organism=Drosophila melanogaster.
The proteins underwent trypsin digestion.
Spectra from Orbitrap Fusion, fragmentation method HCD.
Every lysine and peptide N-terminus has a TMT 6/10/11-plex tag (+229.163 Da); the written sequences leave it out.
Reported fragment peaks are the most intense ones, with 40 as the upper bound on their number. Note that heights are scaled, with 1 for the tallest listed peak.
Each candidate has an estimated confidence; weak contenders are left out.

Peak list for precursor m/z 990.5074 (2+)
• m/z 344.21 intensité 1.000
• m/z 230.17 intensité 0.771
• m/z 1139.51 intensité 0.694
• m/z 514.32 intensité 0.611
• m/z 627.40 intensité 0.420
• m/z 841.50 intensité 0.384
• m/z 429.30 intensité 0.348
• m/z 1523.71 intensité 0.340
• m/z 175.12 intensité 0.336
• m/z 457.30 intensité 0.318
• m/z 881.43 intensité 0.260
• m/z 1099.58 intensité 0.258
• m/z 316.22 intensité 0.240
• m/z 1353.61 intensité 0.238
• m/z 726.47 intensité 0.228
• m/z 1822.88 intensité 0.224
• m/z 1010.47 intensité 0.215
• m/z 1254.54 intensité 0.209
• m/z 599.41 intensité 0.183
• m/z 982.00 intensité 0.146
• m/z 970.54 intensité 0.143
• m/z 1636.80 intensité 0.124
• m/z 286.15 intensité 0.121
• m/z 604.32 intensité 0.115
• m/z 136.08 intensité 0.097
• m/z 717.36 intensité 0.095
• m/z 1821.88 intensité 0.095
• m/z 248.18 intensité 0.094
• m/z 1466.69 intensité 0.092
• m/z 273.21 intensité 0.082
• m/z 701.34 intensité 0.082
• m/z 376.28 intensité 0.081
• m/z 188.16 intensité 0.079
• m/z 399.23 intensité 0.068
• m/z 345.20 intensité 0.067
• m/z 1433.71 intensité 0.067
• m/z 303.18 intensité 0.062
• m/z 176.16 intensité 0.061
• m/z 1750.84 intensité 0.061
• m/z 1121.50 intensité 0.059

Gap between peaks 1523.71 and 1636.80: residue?
A residue mass of 113.08, that of leucine or isoleucine (L/I), matches the observed gap of 113.09.

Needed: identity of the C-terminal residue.
Arginine, written R.

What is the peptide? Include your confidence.
1) NIGIVDEEYNGMLQR (high)

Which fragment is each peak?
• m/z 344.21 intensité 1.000 b1
• m/z 230.17 intensité 0.771 intact tag
• m/z 1139.51 intensité 0.694 y9
• m/z 514.32 intensité 0.611 b3
• m/z 627.40 intensité 0.420 b4
• m/z 841.50 intensité 0.384 b6
• m/z 429.30 intensité 0.348 a2
• m/z 1523.71 intensité 0.340 y13
• m/z 175.12 intensité 0.336 y1
• m/z 457.30 intensité 0.318 b2
• m/z 881.43 intensité 0.260 y7
• m/z 1099.58 intensité 0.258 b8
• m/z 316.22 intensité 0.240 a1
• m/z 1353.61 intensité 0.238 y11
• m/z 726.47 intensité 0.228 b5
• m/z 1822.88 intensité 0.224 unassigned
• m/z 1010.47 intensité 0.215 y8
• m/z 1254.54 intensité 0.209 y10
• m/z 599.41 intensité 0.183 a4
• m/z 982.00 intensité 0.146 precursor-17^2+
• m/z 970.54 intensité 0.143 b7
• m/z 1636.80 intensité 0.124 y14
• m/z 286.15 intensité 0.121 y2-17
• m/z 604.32 intensité 0.115 y5
• m/z 136.08 intensité 0.097 imm(Y)
• m/z 717.36 intensité 0.095 unassigned
• m/z 1821.88 intensité 0.095 unassigned
• m/z 248.18 intensité 0.094 unassigned
• m/z 1466.69 intensité 0.092 y12
• m/z 273.21 intensité 0.082 unassigned
• m/z 701.34 intensité 0.082 y6-17
• m/z 376.28 intensité 0.081 unassigned
• m/z 188.16 intensité 0.079 unassigned
• m/z 399.23 intensité 0.068 y3-17
• m/z 345.20 intensité 0.067 unassigned
• m/z 1433.71 intensité 0.067 b11
• m/z 303.18 intensité 0.062 y2
• m/z 176.16 intensité 0.061 unassigned
• m/z 1750.84 intensité 0.061 unassigned
• m/z 1121.50 intensité 0.059 y9-18

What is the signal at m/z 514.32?
Assignment for m/z 514.32: b3, i.e. the first 3 residues (NIG), charge 1+.

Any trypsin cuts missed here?
No missed cleavages.

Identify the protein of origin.
RH05486p (CG3699, Q5BII6), residues 193 to 207 (not unique: other genes encoding it, 1).

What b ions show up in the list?
b1, b2, b3, b4, b5, b6, b7, b8 and b11.